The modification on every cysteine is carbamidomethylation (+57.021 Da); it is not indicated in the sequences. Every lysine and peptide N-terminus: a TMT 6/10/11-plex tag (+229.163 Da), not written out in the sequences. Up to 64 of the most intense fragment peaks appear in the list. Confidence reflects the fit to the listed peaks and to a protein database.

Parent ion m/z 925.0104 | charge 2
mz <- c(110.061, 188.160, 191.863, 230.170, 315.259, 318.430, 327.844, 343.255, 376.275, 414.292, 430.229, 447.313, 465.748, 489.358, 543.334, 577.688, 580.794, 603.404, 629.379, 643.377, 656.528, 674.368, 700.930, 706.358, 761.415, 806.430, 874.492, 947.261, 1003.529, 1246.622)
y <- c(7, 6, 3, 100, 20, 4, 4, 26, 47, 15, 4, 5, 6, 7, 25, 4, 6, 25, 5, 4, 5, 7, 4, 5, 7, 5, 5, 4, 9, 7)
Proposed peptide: LAEMSLEQDNIK, 0.99
Modified residues: only the fixed ones
Cleavages seen: 10 of 11
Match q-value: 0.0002
Species: Homo sapiens
Peak assignments: intact tag (230.170), a1+ (315.259), b1+ (343.255), y1+ (376.275), b2+ (414.292), y2+ (489.358), b3+ (543.334), y3+ (603.404), b4+ (674.368), b5+ (761.415), b6+ (874.492), b7+ (1003.529), b9+ (1246.622)

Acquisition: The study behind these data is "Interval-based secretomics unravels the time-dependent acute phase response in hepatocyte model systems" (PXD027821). In terms of species, the sample is from Homo sapiens. Experimental condition: material: secretome (cell culture supernatant). The peptides come from proteins digested with trypsin. What were the spectra measured on? Q Exactive.